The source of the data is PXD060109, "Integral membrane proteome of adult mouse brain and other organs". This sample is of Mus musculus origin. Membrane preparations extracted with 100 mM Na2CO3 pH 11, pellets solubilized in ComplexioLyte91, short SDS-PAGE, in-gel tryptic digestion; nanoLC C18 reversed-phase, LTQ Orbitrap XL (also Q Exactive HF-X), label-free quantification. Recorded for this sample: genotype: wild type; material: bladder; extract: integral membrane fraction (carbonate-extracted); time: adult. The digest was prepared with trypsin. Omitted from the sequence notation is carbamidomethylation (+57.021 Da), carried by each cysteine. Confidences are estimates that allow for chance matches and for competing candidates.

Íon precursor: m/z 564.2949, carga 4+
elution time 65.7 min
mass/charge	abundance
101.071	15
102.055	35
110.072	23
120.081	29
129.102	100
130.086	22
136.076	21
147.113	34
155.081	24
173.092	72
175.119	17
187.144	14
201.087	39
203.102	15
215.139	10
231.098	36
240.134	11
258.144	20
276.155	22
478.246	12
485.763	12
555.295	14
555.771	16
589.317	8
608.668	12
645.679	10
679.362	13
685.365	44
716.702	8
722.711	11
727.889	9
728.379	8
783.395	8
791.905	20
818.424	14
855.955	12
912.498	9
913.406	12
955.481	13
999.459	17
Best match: AETELKELEQKHTQLAEEK, almost certain
Modified residues: none
Calculated monoisotopic mass: 2253.1489 Da
Error: +0.7 ppm
Share of listed intensity explained: 71%
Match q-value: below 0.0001
Taxon: Mus musculus
Observed mass: 2253.150 Da
Residues whose order the peaks leave open: T3-E4, E7-K11, T13-Q14, L15-A16
Interpreted peaks: [(147.113, "y1"), (276.155, "y2"), (203.102, "y3²⁺"), (589.317, "y5"), (818.424, "y7"), (955.481, "y8"), (478.246, "y8²⁺"), (791.905, "y13²⁺"), (855.955, "y14²⁺"), (912.498, "y15²⁺"), (608.668, "y15³⁺"), (685.365, "y17³⁺"), (728.379, "y18³⁺"), (201.087, "b2"), (129.102, "y1-H2O"), (130.086, "y1-NH3"), (258.144, "y2-H2O"), (783.395, "b7-H2O"), (173.092, "a2"), (231.098, "int ET"), (101.071, "Q immonium"), (102.055, "E immonium"), (110.072, "H immonium")]